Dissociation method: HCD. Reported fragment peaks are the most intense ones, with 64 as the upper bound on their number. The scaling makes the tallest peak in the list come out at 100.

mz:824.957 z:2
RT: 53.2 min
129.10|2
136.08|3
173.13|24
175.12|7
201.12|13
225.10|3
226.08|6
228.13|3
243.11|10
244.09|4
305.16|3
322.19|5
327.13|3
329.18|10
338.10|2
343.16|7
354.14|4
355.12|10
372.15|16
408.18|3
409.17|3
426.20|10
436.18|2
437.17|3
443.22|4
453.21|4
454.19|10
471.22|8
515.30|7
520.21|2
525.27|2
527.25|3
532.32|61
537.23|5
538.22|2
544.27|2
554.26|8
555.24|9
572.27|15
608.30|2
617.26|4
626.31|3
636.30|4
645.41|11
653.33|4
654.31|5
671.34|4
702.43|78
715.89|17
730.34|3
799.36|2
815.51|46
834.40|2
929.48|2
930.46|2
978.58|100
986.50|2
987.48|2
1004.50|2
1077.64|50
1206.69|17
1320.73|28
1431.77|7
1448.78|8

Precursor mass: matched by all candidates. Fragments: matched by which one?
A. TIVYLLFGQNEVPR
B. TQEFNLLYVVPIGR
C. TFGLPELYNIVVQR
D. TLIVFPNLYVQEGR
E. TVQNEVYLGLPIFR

E.

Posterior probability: 0.99
Fragment matches: 175.12 [y1]; 322.19 [y2]; 532.32 [y4]; 645.41 [y5]; 702.43 [y6]; 815.51 [y7]; 978.58 [y8]; 1077.64 [y9]; 1206.69 [y10]; 1320.73 [y11]; 1448.78 [y12]; 201.12 [b2]; 329.18 [b3]; 443.22 [b4]; 572.27 [b5]; 671.34 [b6]; 834.40 [b7]; 1004.50 [b9]; 305.16 [y2-NH3]; 515.30 [y4-NH3]; 1431.77 [y12-NH3]; 715.89 [y12-H2O^2]; 426.20 [b4-NH3]; 554.26 [b5-H2O]; 555.24 [b5-NH3]; 653.33 [b6-H2O]; 654.31 [b6-NH3]; 929.48 [b8-H2O]; 930.46 [b8-NH3]; 986.50 [b9-H2O]; 987.48 [b9-NH3]; 173.13 [a2]; 544.27 [a5]; 226.08 [int(NE-H2O)]; 228.13 [int(VQ)]; 243.11 [int(QN)]; 244.09 [int(NE)]; 343.16 [int(NEV)]; 354.14 [int(QNE-H2O)]; 372.15 [int(QNE)]; 471.22 [int(VQNE)]; 136.08 [Y immonium]